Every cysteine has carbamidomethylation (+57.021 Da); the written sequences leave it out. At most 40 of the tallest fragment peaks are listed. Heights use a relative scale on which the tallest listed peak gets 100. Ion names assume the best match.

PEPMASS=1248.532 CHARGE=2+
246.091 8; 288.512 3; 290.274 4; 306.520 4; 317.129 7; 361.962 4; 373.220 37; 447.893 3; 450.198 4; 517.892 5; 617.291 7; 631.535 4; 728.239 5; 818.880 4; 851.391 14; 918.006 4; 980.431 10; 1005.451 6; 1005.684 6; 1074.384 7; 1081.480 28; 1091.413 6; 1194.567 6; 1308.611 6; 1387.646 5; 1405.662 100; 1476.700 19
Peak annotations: y12+ 1405.662 | y3+ 373.220 | y9+ 1081.480 | y13+ 1476.700 | y7+ 851.391 | y8+ 980.431 | b2+ 246.091 | b11-NH3+ 1074.384 | b3+ 317.129 | y5+ 617.291 | y11+ 1308.611 | y10+ 1194.567 | b11+ 1091.413 | y12-H2O+ 1387.646
Top hit: MNAESSDNGNAPNITESFEDPTR
Certainty: 0.99
Mods: none; Calculated monoisotopic mass: 2495.0507 Da; Backbone bonds with an ion: 11 of 22; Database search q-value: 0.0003; From protein: Serine/threonine protein kinase KIN1 (KIN1, P13185); Location: 468-490; Measured neutral mass: 2495.049 Da; Order taken from the database: M1-N2, E4-N10, S17-F18, E19-D20, P21-R23

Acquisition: Species sampled: Saccharomyces cerevisiae. The study asks whether structural motifs in yeast nucleoporins drive co-translational assembly of nuclear pore subcomplexes. Quantitative mass spectrometry of StrepII-tagged Nsp1 pull-downs compared complex composition between Nup57 wild-type and Nup57 mutant strains (alpha-beta domain deletion and CCS1 chimeras with Nup82). Recorded for this sample: material: affinity pull-down eluate. Cleaved with trypsin. Data acquired on Orbitrap Fusion Lumos. The software merged each recognised isotope cluster into one peak at charge 1.